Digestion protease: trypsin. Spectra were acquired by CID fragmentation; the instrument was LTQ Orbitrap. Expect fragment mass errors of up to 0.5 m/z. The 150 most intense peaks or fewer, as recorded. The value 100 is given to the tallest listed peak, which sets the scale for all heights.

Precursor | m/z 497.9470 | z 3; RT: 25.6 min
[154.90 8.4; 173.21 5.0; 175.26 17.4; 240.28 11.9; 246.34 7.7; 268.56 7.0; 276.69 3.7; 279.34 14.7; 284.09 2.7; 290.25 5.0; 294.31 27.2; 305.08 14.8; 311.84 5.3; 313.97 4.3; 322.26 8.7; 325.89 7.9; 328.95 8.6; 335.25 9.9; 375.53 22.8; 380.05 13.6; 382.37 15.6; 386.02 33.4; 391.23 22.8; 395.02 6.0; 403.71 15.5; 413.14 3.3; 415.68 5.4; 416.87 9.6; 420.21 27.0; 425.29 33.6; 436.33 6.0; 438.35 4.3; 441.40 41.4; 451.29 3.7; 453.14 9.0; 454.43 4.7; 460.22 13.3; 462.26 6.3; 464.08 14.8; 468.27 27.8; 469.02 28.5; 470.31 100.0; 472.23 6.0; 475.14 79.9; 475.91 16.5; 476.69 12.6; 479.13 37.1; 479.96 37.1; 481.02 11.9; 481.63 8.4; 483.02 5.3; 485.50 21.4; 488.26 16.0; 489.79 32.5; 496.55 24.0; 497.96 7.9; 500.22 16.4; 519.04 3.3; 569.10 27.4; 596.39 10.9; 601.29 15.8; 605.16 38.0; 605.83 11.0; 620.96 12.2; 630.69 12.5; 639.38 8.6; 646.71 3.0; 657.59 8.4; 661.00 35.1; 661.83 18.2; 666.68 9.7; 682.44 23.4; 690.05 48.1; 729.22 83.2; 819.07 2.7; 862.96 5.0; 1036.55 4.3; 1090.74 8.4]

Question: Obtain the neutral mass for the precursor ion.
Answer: 1490.819 Da, calculated as (m/z − 1.00728) × 3.

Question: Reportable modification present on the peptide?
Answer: Yes, specifically oxidation on M4.

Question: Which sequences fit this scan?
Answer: IGLM(+15.99)GIKPTYPSAK, confident

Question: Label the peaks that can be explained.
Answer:
284.09 b3
305.08 y3
382.37 y7++
403.71 y11+++
413.14 b4-H2O
441.40 y12+++
460.22 a5 or y13+++
470.31 b5-H2O
488.26 b5
601.29 b6
605.16 y11++
690.05 y13++
729.22 b7
1090.74 b10